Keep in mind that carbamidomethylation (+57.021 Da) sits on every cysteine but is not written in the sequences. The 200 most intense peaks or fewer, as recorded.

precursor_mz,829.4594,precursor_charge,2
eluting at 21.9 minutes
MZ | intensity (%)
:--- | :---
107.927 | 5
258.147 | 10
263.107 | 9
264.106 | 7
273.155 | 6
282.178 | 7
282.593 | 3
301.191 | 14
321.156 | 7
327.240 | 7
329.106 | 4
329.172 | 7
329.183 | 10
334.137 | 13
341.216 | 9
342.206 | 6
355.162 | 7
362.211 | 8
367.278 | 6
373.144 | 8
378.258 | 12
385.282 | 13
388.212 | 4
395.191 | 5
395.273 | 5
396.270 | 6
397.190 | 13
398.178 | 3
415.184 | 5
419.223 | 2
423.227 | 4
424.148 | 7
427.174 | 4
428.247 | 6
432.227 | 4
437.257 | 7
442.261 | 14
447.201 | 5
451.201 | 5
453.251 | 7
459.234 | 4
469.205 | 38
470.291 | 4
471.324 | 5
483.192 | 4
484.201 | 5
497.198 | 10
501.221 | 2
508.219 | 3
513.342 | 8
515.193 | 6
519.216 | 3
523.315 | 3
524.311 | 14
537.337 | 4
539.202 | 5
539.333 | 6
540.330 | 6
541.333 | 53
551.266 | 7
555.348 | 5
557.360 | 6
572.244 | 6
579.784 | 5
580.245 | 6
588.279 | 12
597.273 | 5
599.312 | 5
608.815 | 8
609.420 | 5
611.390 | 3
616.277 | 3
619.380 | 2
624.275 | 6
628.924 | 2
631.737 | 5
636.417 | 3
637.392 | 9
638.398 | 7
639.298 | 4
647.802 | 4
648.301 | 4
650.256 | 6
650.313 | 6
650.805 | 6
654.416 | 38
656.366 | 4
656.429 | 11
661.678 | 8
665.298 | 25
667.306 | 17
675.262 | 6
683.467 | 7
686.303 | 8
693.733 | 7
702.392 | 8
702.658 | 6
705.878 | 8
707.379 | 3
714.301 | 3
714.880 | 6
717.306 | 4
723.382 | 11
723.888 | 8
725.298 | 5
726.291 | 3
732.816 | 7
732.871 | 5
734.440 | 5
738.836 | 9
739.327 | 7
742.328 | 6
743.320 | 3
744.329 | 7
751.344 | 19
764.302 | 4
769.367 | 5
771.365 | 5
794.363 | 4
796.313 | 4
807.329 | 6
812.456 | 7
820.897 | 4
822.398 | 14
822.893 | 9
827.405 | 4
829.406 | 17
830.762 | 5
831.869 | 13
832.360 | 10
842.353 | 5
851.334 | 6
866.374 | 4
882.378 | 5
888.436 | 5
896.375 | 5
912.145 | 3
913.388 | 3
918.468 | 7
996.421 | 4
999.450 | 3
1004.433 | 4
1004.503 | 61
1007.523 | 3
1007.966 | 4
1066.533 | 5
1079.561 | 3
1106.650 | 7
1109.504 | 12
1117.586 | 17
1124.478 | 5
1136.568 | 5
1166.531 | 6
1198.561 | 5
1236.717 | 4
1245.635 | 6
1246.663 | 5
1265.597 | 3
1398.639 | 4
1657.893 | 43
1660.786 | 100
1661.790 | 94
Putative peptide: VISLQIPIQNEFEK [highly likely]
PTMs: none | Monoisotopic mass: 1656.9087 Da | Precursor error: -2.7 ppm | Share of listed intensity explained: 21% | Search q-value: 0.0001 | Taxon: Saccharomyces cerevisiae | Observed mass: 1656.904 Da
Fragment matches:
- y2-18, 258.147
- b3-18, 282.178
- int(SLQ), 329.183
- y3, 423.227
- int(ISLQ), 442.261
- int(QNEF), 519.216
- b5-17, 524.311
- b5, 541.333
- b6-17, 637.392
- b6-17 isotope, 638.398
- y5-18, 648.301
- b6, 654.416
- y12^2, 723.382
- y12^2 isotope, 723.888
- b7-17, 734.440
- y6, 794.363
- y8, 1004.503
- b10, 1106.650
- y9, 1117.586
- y10, 1245.635

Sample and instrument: Sampled organism(s): Saccharomyces cerevisiae. Vacuoles were isolated from wild-type and vps35 deletion Saccharomyces cerevisiae grown to stationary phase and analysed by label-free proteomics. The aim was to identify retromer cargoes that accumulate in vacuoles when the retromer subunit Vps35 is missing. Sample conditions: strain: BY4741; material: isolated vacuoles; genotype: vps35 deletion; time: stationary phase. For digestion, trypsin was used. Mass spectrometer used: timsTOF Pro.